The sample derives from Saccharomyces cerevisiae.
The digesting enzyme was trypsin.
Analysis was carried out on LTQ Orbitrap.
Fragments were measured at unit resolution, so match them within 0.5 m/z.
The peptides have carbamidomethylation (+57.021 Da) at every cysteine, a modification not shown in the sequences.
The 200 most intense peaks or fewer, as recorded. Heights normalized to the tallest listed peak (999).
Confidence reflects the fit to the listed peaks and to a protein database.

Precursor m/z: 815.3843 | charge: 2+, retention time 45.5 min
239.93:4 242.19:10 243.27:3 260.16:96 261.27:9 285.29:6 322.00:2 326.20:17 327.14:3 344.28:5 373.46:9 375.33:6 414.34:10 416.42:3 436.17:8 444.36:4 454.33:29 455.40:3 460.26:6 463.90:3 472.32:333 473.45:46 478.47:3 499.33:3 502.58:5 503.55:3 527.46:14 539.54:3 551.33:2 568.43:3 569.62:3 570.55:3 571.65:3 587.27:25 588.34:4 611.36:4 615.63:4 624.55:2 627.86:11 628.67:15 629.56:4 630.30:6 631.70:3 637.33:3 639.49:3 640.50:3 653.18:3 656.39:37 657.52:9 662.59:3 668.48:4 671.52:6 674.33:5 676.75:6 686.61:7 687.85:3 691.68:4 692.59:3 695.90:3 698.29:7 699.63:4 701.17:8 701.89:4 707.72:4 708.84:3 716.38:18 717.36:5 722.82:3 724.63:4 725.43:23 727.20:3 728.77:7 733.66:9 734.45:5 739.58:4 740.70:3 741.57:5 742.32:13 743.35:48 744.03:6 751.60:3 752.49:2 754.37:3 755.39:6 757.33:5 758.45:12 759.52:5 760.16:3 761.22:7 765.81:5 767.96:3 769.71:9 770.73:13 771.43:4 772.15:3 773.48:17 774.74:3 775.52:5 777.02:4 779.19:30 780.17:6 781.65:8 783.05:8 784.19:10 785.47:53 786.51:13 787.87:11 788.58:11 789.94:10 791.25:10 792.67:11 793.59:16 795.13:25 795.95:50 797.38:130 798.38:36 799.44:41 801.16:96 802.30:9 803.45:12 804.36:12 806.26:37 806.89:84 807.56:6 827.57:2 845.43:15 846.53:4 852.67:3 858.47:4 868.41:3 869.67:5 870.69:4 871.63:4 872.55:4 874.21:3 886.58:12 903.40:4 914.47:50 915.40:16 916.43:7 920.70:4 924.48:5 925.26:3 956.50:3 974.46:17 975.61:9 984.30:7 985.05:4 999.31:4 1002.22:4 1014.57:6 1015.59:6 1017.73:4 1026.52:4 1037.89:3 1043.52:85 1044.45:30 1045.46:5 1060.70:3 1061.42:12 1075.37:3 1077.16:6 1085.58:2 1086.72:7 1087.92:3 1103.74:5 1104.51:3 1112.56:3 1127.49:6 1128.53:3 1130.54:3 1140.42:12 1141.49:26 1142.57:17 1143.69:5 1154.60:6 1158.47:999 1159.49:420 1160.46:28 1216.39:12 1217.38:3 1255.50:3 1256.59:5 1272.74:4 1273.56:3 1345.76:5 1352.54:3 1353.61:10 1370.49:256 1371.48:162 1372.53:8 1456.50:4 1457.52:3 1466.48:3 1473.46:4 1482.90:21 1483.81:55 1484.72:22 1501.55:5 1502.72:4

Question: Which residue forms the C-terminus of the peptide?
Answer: Residue: lysine (K).

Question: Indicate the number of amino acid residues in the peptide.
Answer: The peptide is 13 residues long.

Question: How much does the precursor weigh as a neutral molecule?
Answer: 1628.754 Da. Working: subtract the proton mass 1.00728 from the m/z, then multiply by 2.

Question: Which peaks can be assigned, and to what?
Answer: 260.16 [y2]; 472.32 [y4]; 587.27 [y5]; 656.39 [b5]; 785.47 [b6]; 914.47 [b7]; 1043.52 [b8]; 1158.47 [b9]; 1370.49 [b11]; 1483.81 [b12]; 454.33 [y4-H2O]; 1141.49 [b9-NH3]; 455.40 [y4-H2O isotope]; 473.45 [y4 isotope]; 588.34 [y5 isotope]; 657.52 [b5 isotope]; 786.51 [b6 isotope]; 915.40 [b7 isotope]; 1044.45 [b8 isotope]; 1142.57 [b9-NH3 isotope]; 1159.49 [b9 isotope]; 1371.48 [b11 isotope]; 1484.72 [b12 isotope]

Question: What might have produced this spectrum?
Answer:
#1 RQEIEEEEDPDLK: 99%